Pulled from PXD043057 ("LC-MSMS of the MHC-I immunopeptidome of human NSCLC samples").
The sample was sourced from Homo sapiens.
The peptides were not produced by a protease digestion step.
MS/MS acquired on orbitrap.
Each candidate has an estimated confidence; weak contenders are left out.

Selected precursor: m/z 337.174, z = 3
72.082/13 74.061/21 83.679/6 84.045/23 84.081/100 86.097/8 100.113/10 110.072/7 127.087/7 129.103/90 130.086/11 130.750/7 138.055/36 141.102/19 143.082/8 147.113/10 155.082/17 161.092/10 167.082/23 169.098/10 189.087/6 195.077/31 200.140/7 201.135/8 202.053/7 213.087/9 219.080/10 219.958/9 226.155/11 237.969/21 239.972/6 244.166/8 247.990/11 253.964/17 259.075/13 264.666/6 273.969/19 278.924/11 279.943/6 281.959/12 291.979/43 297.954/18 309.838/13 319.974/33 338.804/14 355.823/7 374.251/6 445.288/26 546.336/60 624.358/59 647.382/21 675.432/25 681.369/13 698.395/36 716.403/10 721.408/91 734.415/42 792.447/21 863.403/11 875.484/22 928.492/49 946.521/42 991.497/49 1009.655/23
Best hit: QM[+15.9949]STTARAK (confidence 0.99)
Modifications: oxidation on M2 | Chemical formula: C39H72N14O15S | Calculated monoisotopic mass: 1008.5022 Da | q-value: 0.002 | Neutral mass: 1008.500 Da
Explained peaks:
y1++ 74.061
immonium Q-NH3 84.045
immonium K-NH3 84.081
y1-H2O+ 129.103
y1-NH3+ 130.086
y1+ 147.113
y2-H2O+ 200.140
b2-NH3+ 259.075
y5-H2O++ 264.666
y3+ 374.251
y4+ 445.288
y5+ 546.336
y6+ 647.382
y7-H2O+ 716.403
y7+ 734.415
b8+ 863.403